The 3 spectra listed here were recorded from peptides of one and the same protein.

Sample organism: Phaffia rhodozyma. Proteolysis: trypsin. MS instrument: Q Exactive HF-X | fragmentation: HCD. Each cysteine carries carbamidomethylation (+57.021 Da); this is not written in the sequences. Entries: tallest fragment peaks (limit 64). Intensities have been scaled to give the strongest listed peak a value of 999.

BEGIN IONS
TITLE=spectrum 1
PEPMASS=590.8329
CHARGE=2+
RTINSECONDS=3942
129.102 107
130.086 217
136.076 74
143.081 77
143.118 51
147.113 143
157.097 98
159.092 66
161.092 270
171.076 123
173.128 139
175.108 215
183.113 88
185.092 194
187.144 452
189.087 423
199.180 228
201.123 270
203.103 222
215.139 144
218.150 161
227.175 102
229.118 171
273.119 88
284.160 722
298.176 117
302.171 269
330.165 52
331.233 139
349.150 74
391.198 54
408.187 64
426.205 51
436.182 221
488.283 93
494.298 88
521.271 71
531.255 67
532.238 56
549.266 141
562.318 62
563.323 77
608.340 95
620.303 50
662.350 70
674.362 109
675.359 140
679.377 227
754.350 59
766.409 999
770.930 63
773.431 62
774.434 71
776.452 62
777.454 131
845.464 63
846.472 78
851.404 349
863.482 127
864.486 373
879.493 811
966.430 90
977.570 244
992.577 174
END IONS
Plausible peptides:
1. TSILSANYIAK (99%)
Matched peaks:
147.113 → y1
218.150 → y2
331.233 → y3
494.298 → y4
608.340 → y5
679.377 → y6
766.409 → y7
879.493 → y8
992.577 → y9
189.087 → b2
302.171 → b3
129.102 → y1-H2O
130.086 → y1-NH3
201.123 → y2-NH3
662.350 → y6-NH3
488.283 → y9-NH3++
171.076 → b2-H2O
284.160 → b3-H2O
161.092 → a2
199.180 → int IL-CO
227.175 → int IL
273.119 → int SAN
349.150 → int ANY
391.198 → int NYI
436.182 → int SANY
136.076 → immonium Y

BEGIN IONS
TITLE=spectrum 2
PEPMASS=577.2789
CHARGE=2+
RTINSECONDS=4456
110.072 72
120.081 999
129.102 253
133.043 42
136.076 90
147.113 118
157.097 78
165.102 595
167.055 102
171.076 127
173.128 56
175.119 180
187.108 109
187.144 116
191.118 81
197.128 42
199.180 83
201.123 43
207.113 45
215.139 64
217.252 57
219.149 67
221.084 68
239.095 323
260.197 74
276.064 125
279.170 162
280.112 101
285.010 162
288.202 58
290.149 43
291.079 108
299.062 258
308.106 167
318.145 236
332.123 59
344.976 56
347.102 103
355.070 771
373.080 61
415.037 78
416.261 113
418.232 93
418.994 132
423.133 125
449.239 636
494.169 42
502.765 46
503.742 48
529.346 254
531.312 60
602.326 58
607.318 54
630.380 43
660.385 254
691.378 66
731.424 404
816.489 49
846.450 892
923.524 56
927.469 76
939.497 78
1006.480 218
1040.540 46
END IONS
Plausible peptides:
1. FCDAMLQIR (99%)
Matched peaks:
175.119 → y1
288.202 → y2
416.261 → y3
529.346 → y4
660.385 → y5
731.424 → y6
846.450 → y7
1006.480 → y8
503.742 → y8++
308.106 → b2
423.133 → b3
494.169 → b4
280.112 → a2
347.102 → int CDA
120.081 → immonium F
133.043 → immonium C(cam)

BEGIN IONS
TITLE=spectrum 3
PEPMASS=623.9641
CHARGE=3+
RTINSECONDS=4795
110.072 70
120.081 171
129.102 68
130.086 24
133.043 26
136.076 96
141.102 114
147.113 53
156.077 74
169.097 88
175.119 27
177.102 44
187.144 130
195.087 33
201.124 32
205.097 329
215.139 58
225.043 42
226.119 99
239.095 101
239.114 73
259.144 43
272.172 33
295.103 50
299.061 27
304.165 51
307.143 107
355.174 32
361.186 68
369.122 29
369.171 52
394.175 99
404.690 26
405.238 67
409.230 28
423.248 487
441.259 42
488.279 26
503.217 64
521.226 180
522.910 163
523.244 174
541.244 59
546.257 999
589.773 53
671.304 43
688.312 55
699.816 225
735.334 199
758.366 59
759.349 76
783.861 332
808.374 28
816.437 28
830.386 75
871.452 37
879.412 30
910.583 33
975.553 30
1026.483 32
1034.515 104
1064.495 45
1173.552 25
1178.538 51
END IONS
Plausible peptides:
1. FGVPAGYGGPHAAFFSCK (99%)
Matched peaks:
147.113 → y1
307.143 → y2
394.175 → y3
541.244 → y4
688.312 → y5
759.349 → y6
830.386 → y7
1064.495 → y9
1178.538 → y11
589.773 → y11++
671.304 → y12++
699.816 → y13++
735.334 → y14++
783.861 → y15++
522.910 → y15+++
205.097 → b2
304.165 → b3
129.102 → y1-H2O
130.086 → y1-NH3
177.102 → a2
226.119 → int PAG
110.072 → immonium H
120.081 → immonium F
133.043 → immonium C(cam)
136.076 → immonium Y
523.244 → y15+++ 13C

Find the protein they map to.
Glycine cleavage system P protein (A0A0F7SPZ1).

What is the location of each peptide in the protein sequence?
FGVPAGYGGPHAAFFSCK (336-353), TSILSANYIAK (861-871), FCDAMLQIR (948-956).

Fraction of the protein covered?
38 of 1044 residues covered (4%).